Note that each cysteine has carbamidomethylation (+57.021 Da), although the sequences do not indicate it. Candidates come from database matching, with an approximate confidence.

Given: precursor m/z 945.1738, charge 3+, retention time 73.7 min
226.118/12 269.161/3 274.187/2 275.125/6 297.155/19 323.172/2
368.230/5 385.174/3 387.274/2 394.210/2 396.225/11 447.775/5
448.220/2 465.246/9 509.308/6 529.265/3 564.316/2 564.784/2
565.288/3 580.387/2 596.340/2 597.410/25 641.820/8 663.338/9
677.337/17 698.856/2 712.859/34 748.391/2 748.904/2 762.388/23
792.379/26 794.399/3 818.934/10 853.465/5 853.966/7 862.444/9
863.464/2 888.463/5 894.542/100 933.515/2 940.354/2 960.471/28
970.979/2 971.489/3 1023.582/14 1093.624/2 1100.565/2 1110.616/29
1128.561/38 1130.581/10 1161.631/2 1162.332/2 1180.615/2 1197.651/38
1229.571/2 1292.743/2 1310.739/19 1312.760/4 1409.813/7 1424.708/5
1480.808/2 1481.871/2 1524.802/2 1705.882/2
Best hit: HHQFLEPAPAPGAAVLSSEPAEPLLVR 99%
Modified residues: none
Elemental formula: C129H201N35O37
Monoisotopic mass: 2832.4923 Da
Source protein: Centromere protein T (CENPT, Q96BT3)
Position in protein: 413-439
Organism: Homo sapiens
Order taken from the database: Q3-L5, P7-A8, P11-G12, P20-E22, P23-L24, V26-R27
Ions assigned:
274.19  y(2) +VR
387.27  y(3) +L
597.41  y(5) +PL
894.54  y(8) +PAE
447.78  y(8) 2+
1023.58  y(9) +E
1110.62  y(10) +S
1197.65  y(11) +S
1310.74  y(12) +L
1409.81  y(13) +V
275.13  b(2) +HH
663.34  b(5) +QFL
792.38  b(6) +E
960.47  b(8) +PA
529.27  b(9) 2+ +P
1128.56  b(10) +A
564.78  b(10) 2+
641.82  b(12) 2+ +PG
677.34  b(13) 2+ +A
1424.71  b(14) +A
712.86  b(14) 2+
762.39  b(15) 2+ +V
818.93  b(16) 2+ +L
862.44  b(17) 2+ +S
580.39  y(5)-NH3
1180.62  y(11)-NH3
385.17  b(3)-H2O
1705.88  b(17)-H2O
1100.57  a(10)
226.12  int. APG
297.16  int. APGA
323.17  int. PAPG
394.21  int. PAPGA
396.23  int. PGAAV
465.25  int. PAPGAA
509.31  int. PGAAVL

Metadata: The material is from Homo sapiens. The proteins were cleaved with trypsin. Dissociation method: HCD.